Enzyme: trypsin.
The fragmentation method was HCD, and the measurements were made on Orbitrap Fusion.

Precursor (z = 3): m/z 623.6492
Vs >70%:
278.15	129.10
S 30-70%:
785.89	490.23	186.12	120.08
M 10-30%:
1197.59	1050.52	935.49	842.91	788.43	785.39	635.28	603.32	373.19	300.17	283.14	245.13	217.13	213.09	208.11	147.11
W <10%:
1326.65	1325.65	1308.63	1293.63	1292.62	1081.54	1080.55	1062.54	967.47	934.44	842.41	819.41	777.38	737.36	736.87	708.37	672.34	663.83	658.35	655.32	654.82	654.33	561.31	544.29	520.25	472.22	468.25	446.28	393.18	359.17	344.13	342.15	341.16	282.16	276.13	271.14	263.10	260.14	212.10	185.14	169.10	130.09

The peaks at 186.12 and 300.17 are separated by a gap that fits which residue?
Taking the difference yields 114.05, in agreement with asparagine (N), residue mass 114.04.

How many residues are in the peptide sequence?
Length: 16 residues.

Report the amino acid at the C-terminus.
Lysine, symbol K.

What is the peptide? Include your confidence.
GKNPFQFDFGKLPDMK - near certain, 99%

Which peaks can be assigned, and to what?
imm. F: 120.08
y1-H2O: 129.10
y1-NH3: 130.09
y1: 147.11
b2-NH3: 169.10
b2: 186.12
internal-NP: 212.10
internal-PD: 213.09
internal-PF-CO: 217.13
internal-PF: 245.13
y2-H2O: 260.14
internal-FD: 263.10
internal-FQ: 276.13
y2: 278.15
b3-H2O: 282.16
b3-NH3: 283.14
b3: 300.17
internal-PDM: 344.13
internal-NPF: 359.17
internal-PFQ: 373.19
y3: 393.18
internal-FGKL: 446.28
y8++: 468.25
y4-H2O: 472.22
y4: 490.23
internal-PFQF: 520.25
b5: 544.29
y5: 603.32
internal-PFQFD: 635.28
b6-H2O: 654.33
y11-NH3++: 654.82
b6-NH3: 655.32
b6: 672.34
y12++: 736.87
y12++ 13C: 737.36
y13++: 785.39
y13++ 13C: 785.89
y7: 788.43
b7: 819.41
y14++: 842.41
y14++ 13C: 842.91
b8: 934.44
y8: 935.49
y9: 1050.52
y10: 1197.59
y11-NH3: 1308.63
y11: 1325.65
y11 13C: 1326.65

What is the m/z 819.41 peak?
m/z 819.41 is labelled b7, which refers to the first 7 residues (GKNPFQF), charge 1+.